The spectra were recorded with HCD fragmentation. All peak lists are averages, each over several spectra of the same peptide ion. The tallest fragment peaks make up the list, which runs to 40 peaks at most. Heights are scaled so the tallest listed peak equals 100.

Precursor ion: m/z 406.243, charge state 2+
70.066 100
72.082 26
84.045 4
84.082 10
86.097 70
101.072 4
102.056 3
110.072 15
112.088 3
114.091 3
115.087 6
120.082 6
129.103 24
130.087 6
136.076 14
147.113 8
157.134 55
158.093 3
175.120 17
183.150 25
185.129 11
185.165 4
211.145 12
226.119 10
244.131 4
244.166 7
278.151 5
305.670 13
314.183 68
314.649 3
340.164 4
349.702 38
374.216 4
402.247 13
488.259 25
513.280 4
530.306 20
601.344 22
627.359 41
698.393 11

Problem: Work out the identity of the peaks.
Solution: 175.120 -> y1 +R | 374.216 -> y3 +AQ | 488.259 -> y4 +N | 601.344 -> y5 +L | 698.393 -> y6 +P | 349.702 -> y6++ | 211.145 -> b2 +LP | 158.093 -> y1-NH3 | 183.150 -> a2 | 70.066 -> immonium P | 84.045 -> immonium Q-NH3 | 86.097 -> immonium L/I | 101.072 -> immonium Q | 112.088 -> immonium R-NH3

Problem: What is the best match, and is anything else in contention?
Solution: LPLNAQR
Est. probability: 0.99

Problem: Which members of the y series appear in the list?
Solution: y1, y3, y4, y5 and y6.

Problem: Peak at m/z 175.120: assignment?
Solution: The annotation at m/z 175.120 is y1, which stands for the last residue (R), charge 1+.

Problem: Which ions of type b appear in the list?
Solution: b2.